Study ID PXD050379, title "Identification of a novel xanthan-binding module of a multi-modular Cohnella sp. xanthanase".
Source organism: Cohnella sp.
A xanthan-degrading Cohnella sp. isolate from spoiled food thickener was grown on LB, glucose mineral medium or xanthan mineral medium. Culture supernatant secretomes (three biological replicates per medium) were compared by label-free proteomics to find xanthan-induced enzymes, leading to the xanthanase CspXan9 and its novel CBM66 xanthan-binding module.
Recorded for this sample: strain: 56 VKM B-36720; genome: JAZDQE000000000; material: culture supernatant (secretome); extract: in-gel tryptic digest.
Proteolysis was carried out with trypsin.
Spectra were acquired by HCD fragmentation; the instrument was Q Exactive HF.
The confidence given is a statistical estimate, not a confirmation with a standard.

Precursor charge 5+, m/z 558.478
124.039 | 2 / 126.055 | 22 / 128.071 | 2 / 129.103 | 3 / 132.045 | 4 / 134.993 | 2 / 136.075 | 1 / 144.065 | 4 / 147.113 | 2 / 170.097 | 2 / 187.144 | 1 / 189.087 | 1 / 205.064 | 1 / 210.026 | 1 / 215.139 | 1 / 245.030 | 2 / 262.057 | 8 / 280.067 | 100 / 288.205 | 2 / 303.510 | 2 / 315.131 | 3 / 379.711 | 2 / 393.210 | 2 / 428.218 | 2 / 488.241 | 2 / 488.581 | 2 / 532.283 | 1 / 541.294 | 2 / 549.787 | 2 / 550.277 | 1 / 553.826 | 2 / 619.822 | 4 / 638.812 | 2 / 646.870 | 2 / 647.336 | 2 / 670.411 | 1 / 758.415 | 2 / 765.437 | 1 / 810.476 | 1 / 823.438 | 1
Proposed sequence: GM[+15.9949]MTTIHSYTNDQSVLDLPHKDLR
Match probability: 50%
Competing matches: GMM[+15.9949]TTIHSYTNDQSVLDLPHKDLR (confidence 5%); another sequence or form (confidence 45%)
Precursor neutral mass: 2787.354 Da
Peak assignments (top candidate): 136.075 -> imm(Y); 205.064 -> b2; 288.205 -> y2; 553.826 -> y9^2+; 646.870 -> y11^2+; 765.437 -> y6